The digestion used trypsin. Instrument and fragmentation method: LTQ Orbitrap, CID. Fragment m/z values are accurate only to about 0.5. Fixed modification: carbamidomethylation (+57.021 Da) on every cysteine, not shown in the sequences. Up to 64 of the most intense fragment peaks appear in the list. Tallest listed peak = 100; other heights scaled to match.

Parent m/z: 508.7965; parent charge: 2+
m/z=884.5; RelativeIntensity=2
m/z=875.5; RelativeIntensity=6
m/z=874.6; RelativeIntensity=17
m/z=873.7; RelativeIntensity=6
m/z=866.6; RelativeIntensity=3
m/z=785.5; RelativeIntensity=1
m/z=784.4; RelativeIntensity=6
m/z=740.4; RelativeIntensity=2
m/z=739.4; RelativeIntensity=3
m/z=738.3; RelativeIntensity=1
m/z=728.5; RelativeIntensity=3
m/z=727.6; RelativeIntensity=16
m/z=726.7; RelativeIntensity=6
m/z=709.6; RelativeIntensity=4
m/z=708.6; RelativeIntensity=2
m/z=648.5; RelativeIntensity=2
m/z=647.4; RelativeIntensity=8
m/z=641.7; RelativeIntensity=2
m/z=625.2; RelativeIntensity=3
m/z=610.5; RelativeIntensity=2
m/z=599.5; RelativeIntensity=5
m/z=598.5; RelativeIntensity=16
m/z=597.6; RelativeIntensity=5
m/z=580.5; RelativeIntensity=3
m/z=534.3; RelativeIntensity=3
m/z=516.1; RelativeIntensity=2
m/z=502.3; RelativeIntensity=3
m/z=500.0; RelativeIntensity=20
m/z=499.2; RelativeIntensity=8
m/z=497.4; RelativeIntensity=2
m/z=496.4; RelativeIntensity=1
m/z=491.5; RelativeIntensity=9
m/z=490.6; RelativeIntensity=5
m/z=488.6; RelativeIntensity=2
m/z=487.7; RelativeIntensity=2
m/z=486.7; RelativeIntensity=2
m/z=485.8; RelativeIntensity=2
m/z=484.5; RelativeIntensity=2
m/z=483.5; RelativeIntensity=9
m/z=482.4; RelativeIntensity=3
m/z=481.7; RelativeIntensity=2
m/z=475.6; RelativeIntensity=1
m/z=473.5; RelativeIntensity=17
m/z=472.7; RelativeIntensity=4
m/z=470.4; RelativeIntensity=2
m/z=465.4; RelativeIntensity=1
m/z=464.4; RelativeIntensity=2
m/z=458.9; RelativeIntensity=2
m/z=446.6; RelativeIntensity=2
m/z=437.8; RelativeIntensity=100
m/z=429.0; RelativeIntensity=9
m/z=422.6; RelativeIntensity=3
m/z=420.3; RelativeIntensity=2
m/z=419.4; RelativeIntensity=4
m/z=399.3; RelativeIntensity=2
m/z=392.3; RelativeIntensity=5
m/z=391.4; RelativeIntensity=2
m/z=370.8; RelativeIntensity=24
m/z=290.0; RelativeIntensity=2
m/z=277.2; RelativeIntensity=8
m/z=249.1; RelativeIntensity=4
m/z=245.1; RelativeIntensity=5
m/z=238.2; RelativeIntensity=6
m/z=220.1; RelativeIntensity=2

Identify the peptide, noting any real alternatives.
AAFEDLK[Label:2H(4)]SK[Label:2H(4)]
Confidence: very strong, 99%

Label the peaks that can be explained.
| m/z | ion |
|---|---|
| 238.2 | y2 |
| 419.4 | b4 |
| 429.0 | y7-H2O^2+ |
| 437.8 | y7^2+ |
| 473.5 | y8^2+ |
| 483.5 | y4 |
| 484.5 | y4 iso1 |
| 500.0 | precursor-H2O^2+ |
| 534.3 | b5 |
| 580.5 | y5-H2O |
| 598.5 | y5 |
| 599.5 | y5 iso1 |
| 647.4 | b6 |
| 648.5 | b6 iso1 |
| 709.6 | y6-H2O |
| 727.6 | y6 |
| 728.5 | y6 iso1 |
| 866.6 | b8 |
| 874.6 | y7 |
| 875.5 | y7 iso1 |